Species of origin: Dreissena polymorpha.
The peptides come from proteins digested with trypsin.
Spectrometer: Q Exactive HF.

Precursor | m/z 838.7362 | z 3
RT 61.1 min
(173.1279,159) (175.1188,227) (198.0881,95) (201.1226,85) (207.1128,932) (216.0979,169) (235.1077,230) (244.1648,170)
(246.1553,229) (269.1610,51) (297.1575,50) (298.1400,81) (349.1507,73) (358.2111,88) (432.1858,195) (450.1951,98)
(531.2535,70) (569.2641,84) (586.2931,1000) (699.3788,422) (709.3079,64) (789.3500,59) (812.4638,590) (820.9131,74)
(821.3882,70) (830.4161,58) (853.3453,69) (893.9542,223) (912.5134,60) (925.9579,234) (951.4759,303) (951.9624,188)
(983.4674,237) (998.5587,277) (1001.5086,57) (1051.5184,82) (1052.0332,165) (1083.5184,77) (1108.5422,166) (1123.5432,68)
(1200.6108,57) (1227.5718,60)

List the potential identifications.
{"SFNTVDYRSPM[+15.9949]SDSVLLPNEAR": 0.99}

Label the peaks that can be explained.
173.13 internal-TV-CO; 175.12 y1; 198.09 internal-NT-H2O; 201.12 internal-TV; 207.11 a2; 216.10 internal-NT; 235.11 b2; 246.16 y2; 349.15 b3; 432.19 b4-H2O; 450.20 b4; 531.25 b5-H2O; 569.26 y5-NH3; 586.29 y5; 699.38 y6; 812.46 y7; 893.95 y16-CH4SO++; 925.96 y16++; 983.47 b8; 998.56 y9; 1083.52 y19++; 1200.61 y11